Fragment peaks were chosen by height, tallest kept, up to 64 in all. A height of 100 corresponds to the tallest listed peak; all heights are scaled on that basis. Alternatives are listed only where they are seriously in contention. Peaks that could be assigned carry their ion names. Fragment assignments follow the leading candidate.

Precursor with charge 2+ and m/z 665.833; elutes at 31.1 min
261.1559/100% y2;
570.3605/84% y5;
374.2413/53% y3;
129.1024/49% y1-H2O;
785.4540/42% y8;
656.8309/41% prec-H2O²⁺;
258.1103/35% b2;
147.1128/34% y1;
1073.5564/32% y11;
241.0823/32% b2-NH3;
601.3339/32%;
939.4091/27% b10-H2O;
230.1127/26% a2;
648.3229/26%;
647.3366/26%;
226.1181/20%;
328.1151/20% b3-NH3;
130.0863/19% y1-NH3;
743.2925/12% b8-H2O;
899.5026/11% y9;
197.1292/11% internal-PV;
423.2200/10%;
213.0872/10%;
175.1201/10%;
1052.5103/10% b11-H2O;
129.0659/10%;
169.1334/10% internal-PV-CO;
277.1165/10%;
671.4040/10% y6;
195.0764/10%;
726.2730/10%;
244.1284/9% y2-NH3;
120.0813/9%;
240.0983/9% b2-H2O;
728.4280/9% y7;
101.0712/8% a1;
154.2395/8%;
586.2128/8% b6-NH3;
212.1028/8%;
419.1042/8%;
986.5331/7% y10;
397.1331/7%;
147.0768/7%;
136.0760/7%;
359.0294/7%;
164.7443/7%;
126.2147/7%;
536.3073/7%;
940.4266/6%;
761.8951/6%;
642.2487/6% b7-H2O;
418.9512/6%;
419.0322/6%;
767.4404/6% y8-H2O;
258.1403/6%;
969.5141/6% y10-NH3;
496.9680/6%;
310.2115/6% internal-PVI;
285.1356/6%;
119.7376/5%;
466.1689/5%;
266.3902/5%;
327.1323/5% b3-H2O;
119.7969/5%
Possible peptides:
  QESSNGGTPVINK (prob. 99%)
Modified residues: none; Chemical formula: C54H91N17O22; Monoisotopic mass: 1329.6525 Da; Measured neutral mass: 1329.651 Da

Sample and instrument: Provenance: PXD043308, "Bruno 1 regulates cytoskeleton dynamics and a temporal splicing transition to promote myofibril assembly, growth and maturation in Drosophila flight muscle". The sample is from Drosophila melanogaster. The sample: material: flight muscle. The protease here was trypsin. Spectra were acquired by HCD fragmentation; the instrument was Q Exactive HF.